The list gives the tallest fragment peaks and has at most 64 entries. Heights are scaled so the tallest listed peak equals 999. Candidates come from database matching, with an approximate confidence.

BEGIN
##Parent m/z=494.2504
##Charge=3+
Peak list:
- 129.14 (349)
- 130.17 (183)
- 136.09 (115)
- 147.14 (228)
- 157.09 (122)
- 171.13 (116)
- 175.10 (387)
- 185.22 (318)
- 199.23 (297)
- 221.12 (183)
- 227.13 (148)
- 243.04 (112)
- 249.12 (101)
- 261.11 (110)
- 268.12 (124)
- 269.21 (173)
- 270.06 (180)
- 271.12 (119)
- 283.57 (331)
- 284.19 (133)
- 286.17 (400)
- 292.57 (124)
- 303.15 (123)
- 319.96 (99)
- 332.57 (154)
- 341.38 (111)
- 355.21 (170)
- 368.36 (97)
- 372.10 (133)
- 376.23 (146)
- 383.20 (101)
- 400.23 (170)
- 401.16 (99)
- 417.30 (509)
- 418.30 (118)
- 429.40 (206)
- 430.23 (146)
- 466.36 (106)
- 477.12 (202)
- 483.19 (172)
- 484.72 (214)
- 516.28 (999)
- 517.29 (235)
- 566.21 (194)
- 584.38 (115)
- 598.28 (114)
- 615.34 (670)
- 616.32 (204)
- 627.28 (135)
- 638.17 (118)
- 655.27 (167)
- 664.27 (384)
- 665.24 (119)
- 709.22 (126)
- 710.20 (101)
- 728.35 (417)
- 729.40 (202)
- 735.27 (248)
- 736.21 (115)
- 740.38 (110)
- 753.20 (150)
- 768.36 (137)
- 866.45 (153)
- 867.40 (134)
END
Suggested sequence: RES[Phospho]QTALVVNQR
Conf.: secure, 98%
Could also be: none
Formula: C57H102N21O23P
Calculated monoisotopic mass: 1479.7195 Da
Precursor error: +6.7 ppm
Bond coverage: 8 of 11
Source protein: Transmembrane protein 100 (Tmem100, Q569C0)
Location: 119-130
Fragment assignments:
- y1 +R, 175.10
- y2 +Q, 303.15
- y3 +N, 417.30
- y4 +V, 516.28
- y5 +V, 615.34
- y6 +L, 728.35
- b2 +RE, 286.17
- b3++ +S[Phospho], 227.13
- b6 +QTA, 753.20
- b7 +L, 866.45
- y1-H2O, 157.09
- b2-H2O, 268.12
- b3-H3PO4, 355.21
- b5-H2O, 664.27
- b6-H3PO4, 655.27
- b6-H2O, 735.27
- b7-H3PO4, 768.36
- a1, 129.14
- b4-H3PO4 or b8++, 483.19
- y10++ or y5-NH3, 598.28
- y3 isotope, 418.30
- y4 isotope, 517.29
- y5 isotope, 616.32
- y6 isotope, 729.40
- b6-H2O isotope, 736.21

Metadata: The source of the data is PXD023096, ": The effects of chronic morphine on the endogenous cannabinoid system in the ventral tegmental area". Sample source (organism): Rattus norvegicus. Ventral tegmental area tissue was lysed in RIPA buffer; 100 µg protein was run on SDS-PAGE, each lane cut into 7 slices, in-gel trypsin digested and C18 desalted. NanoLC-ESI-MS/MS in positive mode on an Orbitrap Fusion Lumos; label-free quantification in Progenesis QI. Conditions of this sample: strain: Sprague Dawley; material: ventral tegmental area tissue; extract: RIPA lysate, SDS-PAGE in-gel trypsin digest. The spectra were recorded on Orbitrap Fusion Lumos. Expect fragment mass errors of up to 0.5 m/z.